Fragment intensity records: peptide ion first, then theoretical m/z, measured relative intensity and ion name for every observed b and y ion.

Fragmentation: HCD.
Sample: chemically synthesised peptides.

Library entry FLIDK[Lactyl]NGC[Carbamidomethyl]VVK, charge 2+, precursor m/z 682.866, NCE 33
1) 147.113|33 "y1"
2) 246.181|10 "y2"
3) 261.160|100 "b2"
4) 345.250|6 "y3"
5) 374.244|3 "b3"
6) 562.302|9 "y5"
7) 689.387|4 "b5"

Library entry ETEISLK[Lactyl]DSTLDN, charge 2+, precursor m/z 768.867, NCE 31
1) 133.061|100 "y1"
2) 231.098|13 "b2"
3) 248.088|90 "y2"
4) 360.140|41 "b3"
5) 361.172|24 "y3"
6) 437.232|6 "b7²⁺"
7) 462.219|8 "y4"
8) 473.224|15 "b4"
9) 549.251|5 "y5"
10) 560.256|23 "b5"
11) 589.301|12 "y10²⁺"
12) 664.278|4 "y6"
13) 673.340|10 "b6"
14) 704.346|9 "y12²⁺"
15) 864.395|6 "y7"
16) 873.456|5 "b7"
17) 977.479|1 "y8"
18) 988.483|12 "b8"
19) 1064.511|1 "y9"
20) 1176.563|1 "b10"
21) 1289.647|1 "b11"

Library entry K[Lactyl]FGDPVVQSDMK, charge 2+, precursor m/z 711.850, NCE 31
1) 147.113|11 "y1"
2) 278.153|20 "y2"
3) 348.192|34 "b2"
4) 354.173|1 "y6²⁺"
5) 393.180|4 "y3"
6) 405.213|25 "b3"
7) 408.219|1 "b7²⁺"
8) 452.234|4 "y8²⁺"
9) 480.212|23 "y4"
10) 520.240|40 "b4"
11) 608.271|26 "y5"
12) 617.293|1 "b5"
13) 707.339|24 "y6"
14) 716.361|6 "b6"
15) 806.408|5 "y7"
16) 815.430|4 "b7"
17) 903.460|100 "y8"
18) 943.488|2 "b8"
19) 1018.487|10 "y9"
20) 1030.520|1 "b9"
21) 1075.509|66 "y10"
22) 1145.547|2 "b10"
23) 1222.577|22 "y11"
24) 1276.588|1 "b11"

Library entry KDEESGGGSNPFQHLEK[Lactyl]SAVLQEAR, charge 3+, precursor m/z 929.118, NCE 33
1) 175.119|25 "y1"
2) 244.129|20 "b2"
3) 246.156|31 "y2"
4) 375.199|12 "y3"
5) 481.197|6 "b10²⁺"
6) 502.214|10 "b4"
7) 503.257|11 "y4"
8) 529.723|7 "b11²⁺"
9) 589.246|4 "b5"
10) 616.341|36 "y5"
11) 646.268|3 "b6"
12) 658.364|9 "y11²⁺"
13) 703.289|4 "b7"
14) 715.410|20 "y6"
15) 726.894|28 "y12²⁺"
16) 735.816|19 "b14²⁺"
17) 760.311|4 "b8"
18) 786.447|26 "y7"
19) 792.358|12 "b15²⁺"
20) 847.343|5 "b9"
21) 856.879|16 "b16²⁺"
22) 873.479|67 "y8"
23) 912.984|34 "y15²⁺"
24) 956.937|6 "b17²⁺"
25) 961.386|50 "b10"
26) 1000.453|6 "b18²⁺"
27) 1013.521|6 "y17²⁺"
28) 1035.972|8 "b19²⁺"
29) 1042.032|4 "y18²⁺"
30) 1070.543|6 "y19²⁺"
31) 1073.595|64 "y9"
32) 1085.506|7 "b20²⁺"
33) 1099.053|28 "y20²⁺"
34) 1142.569|30 "y21²⁺"
35) 1202.638|100 "y10"
36) 1205.507|8 "b12"
37) 1207.091|9 "y22²⁺"
38) 1270.599|8 "b23²⁺"
39) 1271.612|19 "y23²⁺"
40) 1315.722|68 "y11"
41) 1329.125|19 "y24²⁺"
42) 1333.566|32 "b13"
43) 1452.781|45 "y12"
44) 1580.839|12 "y13"
45) 1824.960|7 "y15"

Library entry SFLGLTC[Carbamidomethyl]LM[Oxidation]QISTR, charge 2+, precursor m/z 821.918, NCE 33
1) 175.119|49 "y1"
2) 235.108|100 "b2"
3) 348.192|40 "b3"
4) 363.199|61 "y3"
5) 405.213|32 "b4"
6) 476.283|18 "y4"
7) 604.341|27 "y5"
8) 751.377|40 "y6"
9) 864.461|27 "y7"

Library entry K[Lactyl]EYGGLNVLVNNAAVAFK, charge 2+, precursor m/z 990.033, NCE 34
1) 147.113|29 "y1"
2) 294.181|34 "y2"
3) 330.166|100 "b2"
4) 365.218|62 "y3"
5) 464.287|40 "y4"
6) 493.229|60 "b3"
7) 535.324|32 "y5"
8) 550.251|6 "b4"
9) 606.361|17 "y6"
10) 607.272|11 "b5"
11) 687.357|4 "b12²⁺"
12) 720.404|18 "y7"
13) 722.875|7 "b13²⁺"
14) 834.447|67 "y8"
15) 933.515|64 "y9"
16) 1046.599|97 "y10"
17) 1145.668|28 "y11"
18) 1259.711|52 "y12"
19) 1372.795|11 "y13"
20) 1429.816|10 "y14"
21) 1486.838|27 "y15"
22) 1649.901|23 "y16"

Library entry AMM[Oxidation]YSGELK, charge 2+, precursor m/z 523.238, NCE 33
1) 147.113|28 "y1"
2) 203.085|34 "b2"
3) 260.197|41 "y2"
4) 267.150|1 "y5²⁺"
5) 350.120|16 "b3"
6) 389.239|3 "y3"
7) 422.199|10 "y7²⁺"
8) 446.261|23 "y4"
9) 487.720|12 "y8²⁺"
10) 513.184|1 "b4"
11) 533.293|53 "y5"
12) 600.216|1 "b5"
13) 696.356|100 "y6"
14) 843.392|87 "y7"
15) 974.432|5 "y8"

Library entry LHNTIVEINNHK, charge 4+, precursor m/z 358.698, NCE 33
1) 147.113|48 "y1"
2) 251.150|100 "b2"
3) 284.172|20 "y2"
4) 313.174|3 "y5²⁺"
5) 365.193|43 "b3"
6) 377.696|5 "y6²⁺"
7) 398.215|10 "y3"
8) 466.241|36 "b4"
9) 512.258|26 "y4"
10) 625.342|27 "y5"
11) 754.384|19 "y6"

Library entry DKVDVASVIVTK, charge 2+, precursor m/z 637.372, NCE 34
1) 147.113|48 "y1"
2) 244.129|66 "b2"
3) 248.160|55 "y2"
4) 343.198|43 "b3"
5) 347.229|30 "y3"
6) 458.225|25 "b4"
7) 460.313|25 "y4"
8) 557.293|12 "b5"
9) 559.381|6 "y5"
10) 579.858|11 "y11²⁺"
11) 646.413|24 "y6"
12) 715.362|6 "b7"
13) 717.451|41 "y7"
14) 814.430|21 "b8"
15) 816.519|26 "y8"
16) 927.515|10 "b9"
17) 931.546|100 "y9"
18) 1030.614|64 "y10"

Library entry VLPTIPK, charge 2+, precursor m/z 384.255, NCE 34
1) 147.113|11 "y1"
2) 213.160|8 "b2"
3) 244.166|100 "y2"
4) 278.179|19 "y5²⁺"
5) 310.213|1 "b3"
6) 357.250|8 "y3"
7) 458.297|8 "y4"
8) 555.350|20 "y5"
9) 668.434|1 "y6"

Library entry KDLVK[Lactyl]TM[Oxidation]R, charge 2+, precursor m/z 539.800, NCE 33
1) 175.119|22 "y1"
2) 244.129|49 "b2"
3) 357.213|38 "b3"
4) 423.202|3 "y3"
5) 456.282|1 "b4"
6) 623.318|56 "y4"
7) 722.387|50 "y5"
8) 835.471|100 "y6"